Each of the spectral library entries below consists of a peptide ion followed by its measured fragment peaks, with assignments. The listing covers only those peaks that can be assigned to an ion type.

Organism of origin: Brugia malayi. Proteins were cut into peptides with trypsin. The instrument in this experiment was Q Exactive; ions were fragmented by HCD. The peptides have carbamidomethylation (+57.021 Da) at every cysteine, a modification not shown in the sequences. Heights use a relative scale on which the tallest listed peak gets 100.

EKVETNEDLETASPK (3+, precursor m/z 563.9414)
102.055 51 a1+
129.102 68 y1-H2O+
130.086 15 y1-NH3+
145.097 7 internal TA-CO
147.113 33 y1+
157.097 15 y3-H2O++
167.081 8 internal SP-H2O
173.092 4 internal TA
185.092 15 internal SP
201.123 20 internal VE-CO
213.087 14 internal ET-H2O
215.139 17 internal LE-CO
216.098 7 internal TN
226.155 24 y2-H2O+
227.066 8 internal ED-H2O
229.118 18 internal VE
231.097 7 internal ET
240.134 45 b2-H2O+
243.134 13 internal LE
244.092 10 internal NE
244.165 100 y2+
245.077 8 internal ED
258.144 8 b2+
331.197 41 y3+
339.202 22 b3-H2O+
357.212 13 b3+
384.224 12 y4-H2O+
402.234 11 y4+
406.692 8 b7-H2O++
460.166 8 internal TNED
468.245 17 b4-H2O+
486.254 9 b4+
503.282 61 y5+
569.294 8 b5-H2O+
614.315 17 y6-H2O+
632.325 74 y6+
683.333 7 b6-H2O+
701.345 4 b6+
745.408 22 y7+
860.434 22 y8+
927.407 13 b8-H2O+
928.397 8 b8-NH3+
945.415 25 b8+
989.473 4 y9+
Est. probability: 99%

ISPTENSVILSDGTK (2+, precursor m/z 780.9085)
102.055 3 Imm-E
129.102 12 y1-H2O+
130.086 7 y1-NH3+
147.113 11 y1+
157.097 5 internal SP-CO
159.076 2 internal GT
159.113 3 internal SV-CO
167.081 3 internal SP-H2O
171.113 15 internal PT-CO
173.128 11 a2+
181.097 15 internal PT-H2O
183.113 3 b2-H2O+
185.092 5 internal SP
185.164 3 internal VI-CO
187.108 4 internal SV
199.107 12 internal PT
201.123 8 b2+
202.082 4 internal NS
203.102 5 internal TE-CO
213.087 3 internal TE-H2O
213.160 2 internal VI
231.097 4 internal TE
248.160 3 y2+
283.139 3 internal NSV-H2O
301.150 6 internal NSV
305.181 21 y3+
310.139 10 internal PTE-H2O
328.150 5 internal PTE
420.208 7 y4+
442.192 6 internal PTEN
489.228 2 y5-H2O+
507.240 19 y5+
529.224 4 internal PTENS
620.324 17 y6+
628.293 2 internal PTENSV
671.845 6 y13-H2O++
672.341 7 y13-NH3++
680.850 100 y13++
724.366 10 y14++
733.408 19 y7+
771.903 4 precursor-H2O++
832.474 7 y8+
919.510 9 y9+
1033.552 13 y10+
1162.596 9 y11+
1263.643 8 y12+
1360.693 5 y13+
Est. probability: 99%